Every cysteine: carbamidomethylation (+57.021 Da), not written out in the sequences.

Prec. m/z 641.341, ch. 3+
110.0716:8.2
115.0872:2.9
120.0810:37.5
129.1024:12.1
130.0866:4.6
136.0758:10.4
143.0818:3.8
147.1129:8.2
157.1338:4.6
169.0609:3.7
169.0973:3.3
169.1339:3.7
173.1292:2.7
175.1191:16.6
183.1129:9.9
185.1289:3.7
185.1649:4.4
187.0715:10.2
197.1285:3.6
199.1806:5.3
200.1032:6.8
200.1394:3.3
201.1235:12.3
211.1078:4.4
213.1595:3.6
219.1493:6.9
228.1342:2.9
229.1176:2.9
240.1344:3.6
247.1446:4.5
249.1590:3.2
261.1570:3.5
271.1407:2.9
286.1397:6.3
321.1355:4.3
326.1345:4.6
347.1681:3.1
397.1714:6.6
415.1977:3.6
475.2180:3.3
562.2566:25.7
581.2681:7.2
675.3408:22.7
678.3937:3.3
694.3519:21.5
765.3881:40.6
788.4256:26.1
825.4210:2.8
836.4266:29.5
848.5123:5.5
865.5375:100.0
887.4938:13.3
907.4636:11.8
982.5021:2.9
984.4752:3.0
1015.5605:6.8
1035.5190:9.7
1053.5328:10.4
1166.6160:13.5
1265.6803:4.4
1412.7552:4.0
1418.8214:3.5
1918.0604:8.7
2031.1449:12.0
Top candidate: HGGDLTLAAAQVLLSQGDR
Certainty: 0.99
Chemical formula: C81H136N26O28
Calculated monoisotopic mass: 1921.0017 Da
Intensity explained: 39%
Bond coverage: 11 of 18
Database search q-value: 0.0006
Order taken from the database: H1-T6, S15-Q16, G17-D18
Fragment annotation:
110.0716:8.2 (imm. H)
115.0872:2.9 (unassigned)
120.0810:37.5 (unassigned)
129.1024:12.1 (unassigned)
130.0866:4.6 (unassigned)
136.0758:10.4 (unassigned)
143.0818:3.8 (unassigned)
147.1129:8.2 (unassigned)
157.1338:4.6 (unassigned)
169.0609:3.7 (unassigned)
169.0973:3.3 (unassigned)
169.1339:3.7 (unassigned)
173.1292:2.7 (unassigned)
175.1191:16.6 (y_1)
183.1129:9.9 (unassigned)
185.1289:3.7 (unassigned)
185.1649:4.4 (unassigned)
187.0715:10.2 (unassigned)
197.1285:3.6 (unassigned)
199.1806:5.3 (unassigned)
200.1032:6.8 (unassigned)
200.1394:3.3 (unassigned)
201.1235:12.3 (unassigned)
211.1078:4.4 (unassigned)
213.1595:3.6 (unassigned)
219.1493:6.9 (unassigned)
228.1342:2.9 (unassigned)
229.1176:2.9 (unassigned)
240.1344:3.6 (unassigned)
247.1446:4.5 (unassigned)
249.1590:3.2 (unassigned)
261.1570:3.5 (unassigned)
271.1407:2.9 (internal AAQ)
286.1397:6.3 (internal GDL)
321.1355:4.3 (unassigned)
326.1345:4.6 (unassigned)
347.1681:3.1 (y_3)
397.1714:6.6 (unassigned)
415.1977:3.6 (unassigned)
475.2180:3.3 (unassigned)
562.2566:25.7 (y_5)
581.2681:7.2 (b_6)
675.3408:22.7 (y_6)
678.3937:3.3 (unassigned)
694.3519:21.5 (b_7)
765.3881:40.6 (b_8)
788.4256:26.1 (y_7)
825.4210:2.8 (unassigned)
836.4266:29.5 (b_9)
848.5123:5.5 (unassigned)
865.5375:100.0 (unassigned)
887.4938:13.3 (y_8)
907.4636:11.8 (b_10)
982.5021:2.9 (unassigned)
984.4752:3.0 (unassigned)
1015.5605:6.8 (y_9)
1035.5190:9.7 (b_11)
1053.5328:10.4 (unassigned)
1166.6160:13.5 (unassigned)
1265.6803:4.4 (unassigned)
1412.7552:4.0 (unassigned)
1418.8214:3.5 (unassigned)
1918.0604:8.7 (unassigned)
2031.1449:12.0 (unassigned)

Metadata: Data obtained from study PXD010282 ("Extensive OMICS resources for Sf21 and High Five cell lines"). Species in the dataset: Spodoptera frugiperda and Trichoplusia ni. The sample: strain: Sf21; material: cells; extract: tryptic peptides, high pH reversed-phase prefractionated; method: MaxQuant Andromeda peak list, HCD FTMS. Digestion was done with trypsin. Processing: isotope clusters collapsed and converted to charge 1; other peaks left as measured.